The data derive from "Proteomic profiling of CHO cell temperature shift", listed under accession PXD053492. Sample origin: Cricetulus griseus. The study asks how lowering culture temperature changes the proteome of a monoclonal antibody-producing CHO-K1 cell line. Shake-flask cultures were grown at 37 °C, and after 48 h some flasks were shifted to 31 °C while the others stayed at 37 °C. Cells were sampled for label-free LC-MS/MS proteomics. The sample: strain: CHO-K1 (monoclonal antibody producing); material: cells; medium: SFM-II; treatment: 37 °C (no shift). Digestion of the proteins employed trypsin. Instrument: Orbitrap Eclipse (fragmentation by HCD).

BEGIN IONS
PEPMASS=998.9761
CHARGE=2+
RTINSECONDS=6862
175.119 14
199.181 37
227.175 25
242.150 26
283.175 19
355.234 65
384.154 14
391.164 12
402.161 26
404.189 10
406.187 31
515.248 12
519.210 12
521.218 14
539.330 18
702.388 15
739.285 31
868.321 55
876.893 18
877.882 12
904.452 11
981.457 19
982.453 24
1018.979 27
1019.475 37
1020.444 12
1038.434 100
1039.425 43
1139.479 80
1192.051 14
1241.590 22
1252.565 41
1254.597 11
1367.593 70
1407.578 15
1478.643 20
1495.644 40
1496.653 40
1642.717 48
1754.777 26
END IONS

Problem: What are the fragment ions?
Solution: y1 at 175.119, y3 at 406.187, y4 at 521.218, y6 at 739.285, y7 at 868.321, y9 at 1038.434, y10 at 1139.479, y11 at 1252.565, y12 at 1367.593, y13 at 1495.644, y14 at 1642.717, b2 at 227.175, b3 at 355.234, y15-H2O²⁺ at 876.893, a2 at 199.181, internal LQ at 242.150, internal FQD at 391.164, y13 iso1 at 1496.653

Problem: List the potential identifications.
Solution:
1. LLQFQDLTGIESMDQCR - 99%

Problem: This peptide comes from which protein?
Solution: FAS-associated factor 2 (Faf2, A0A8C2MED2), residues 17 to 33.

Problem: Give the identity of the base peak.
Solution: The ion at m/z 1038.434 is y9, corresponding to the last 9 residues (GIESMDQCR), charge 1+.

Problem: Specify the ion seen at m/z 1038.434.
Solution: The identity of the m/z 1038.434 peak is y9: the last 9 residues (GIESMDQCR), charge 1+.